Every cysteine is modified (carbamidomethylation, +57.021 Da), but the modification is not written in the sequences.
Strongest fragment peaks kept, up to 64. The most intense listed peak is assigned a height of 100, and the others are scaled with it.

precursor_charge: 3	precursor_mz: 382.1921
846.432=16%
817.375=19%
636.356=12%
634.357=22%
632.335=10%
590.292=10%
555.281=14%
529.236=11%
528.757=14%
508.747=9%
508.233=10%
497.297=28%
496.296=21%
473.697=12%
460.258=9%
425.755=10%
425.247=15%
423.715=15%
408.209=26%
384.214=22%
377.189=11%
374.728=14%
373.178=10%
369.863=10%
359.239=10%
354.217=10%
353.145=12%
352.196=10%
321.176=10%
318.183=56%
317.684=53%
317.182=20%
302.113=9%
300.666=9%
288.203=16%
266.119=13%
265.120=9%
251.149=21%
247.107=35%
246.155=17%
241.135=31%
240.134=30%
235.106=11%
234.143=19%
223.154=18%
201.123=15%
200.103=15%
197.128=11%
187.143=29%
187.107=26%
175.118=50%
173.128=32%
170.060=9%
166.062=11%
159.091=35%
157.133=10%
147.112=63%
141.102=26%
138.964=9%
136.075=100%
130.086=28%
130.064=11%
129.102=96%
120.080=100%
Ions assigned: 147.11: y1, 234.14: y2, 321.18: y3, 408.21: y4, 555.28: y5, 817.38: y7, 200.10: b2, 590.29: b5, 129.10: y1-H2O, 130.09: y1-NH3, 528.76: y9-NH3++, 120.08: immonium F
Shortlist:
1. AQKFDFSSSK (prob. 99%)
Elemental formula: C51H77N13O17 | Error: -1.4 ppm | Bonds covered: 7 of 9 | Taxon: Caenorhabditis elegans | Neutral mass: 1143.554 Da | Residues whose order the peaks leave open: A1-Q2, F4-D5

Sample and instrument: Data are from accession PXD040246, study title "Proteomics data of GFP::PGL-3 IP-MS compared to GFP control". In terms of species, the sample is from Caenorhabditis elegans. Sample conditions: material: embryos; treatment: heat stress (26 °C); extract: GFP-Trap immunoprecipitation. Cleavage enzyme: trypsin. Fragment spectra were generated by HCD and measured on Orbitrap Exploris 480.